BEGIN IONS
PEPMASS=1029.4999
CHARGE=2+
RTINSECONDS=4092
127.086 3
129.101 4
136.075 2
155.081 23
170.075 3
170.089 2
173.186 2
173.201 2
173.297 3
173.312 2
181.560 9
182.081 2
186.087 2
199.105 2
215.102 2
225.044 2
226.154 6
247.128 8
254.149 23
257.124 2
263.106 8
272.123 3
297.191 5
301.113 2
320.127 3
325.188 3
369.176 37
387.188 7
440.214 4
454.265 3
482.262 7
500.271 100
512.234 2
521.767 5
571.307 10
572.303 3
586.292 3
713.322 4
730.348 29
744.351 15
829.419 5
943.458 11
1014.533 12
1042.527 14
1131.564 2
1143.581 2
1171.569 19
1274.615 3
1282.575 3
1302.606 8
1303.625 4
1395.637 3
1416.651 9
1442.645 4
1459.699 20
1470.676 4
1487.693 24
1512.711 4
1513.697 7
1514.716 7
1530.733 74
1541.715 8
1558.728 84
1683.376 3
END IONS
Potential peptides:
1. RNVSTGDVNVEMNAAPGVDL	high
Chemical formula: C84H140N26O32S; Precursor error: +0.2 ppm; Cleavages seen: 10 of 19; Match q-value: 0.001; Source protein: Keratin, type I cytoskeletal 10 (KRT10, P13645); Protein positions: 295-314; Taxon: Homo sapiens; Measured neutral mass: 2056.985 Da; Order not fixed by the main ion series: R1-D7, P16-V18, D19-L20
Annotated peaks: PG-CO internal at 127.086, PG internal at 155.081, NA internal at 186.087, DV internal at 215.102, y2 at 247.128, PGV internal at 254.149, NAA internal at 257.124, GDV internal at 272.123, APGV internal at 325.188, PGVD internal at 369.176, y5-H2O at 482.262, y5 at 500.271, b10 2+ at 521.767, y6 at 571.307, b11 2+ at 586.292, b7-NH3 at 713.322, b7 at 730.348, b14 2+ at 744.351, b8 at 829.419, b9 at 943.458, a10 at 1014.533, b10 at 1042.527, a11 at 1143.581, b11 at 1171.569, a12 at 1274.615, b12 at 1302.606, b13 at 1416.651, a14 at 1459.699, b14-NH3 at 1470.676, b14 at 1487.693, a15 at 1530.733, b15 at 1558.728

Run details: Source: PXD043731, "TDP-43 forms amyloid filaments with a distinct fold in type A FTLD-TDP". The sample was taken from Homo sapiens. The digesting enzyme was chymotrypsin. Spectra from Orbitrap Eclipse, fragmentation method HCD.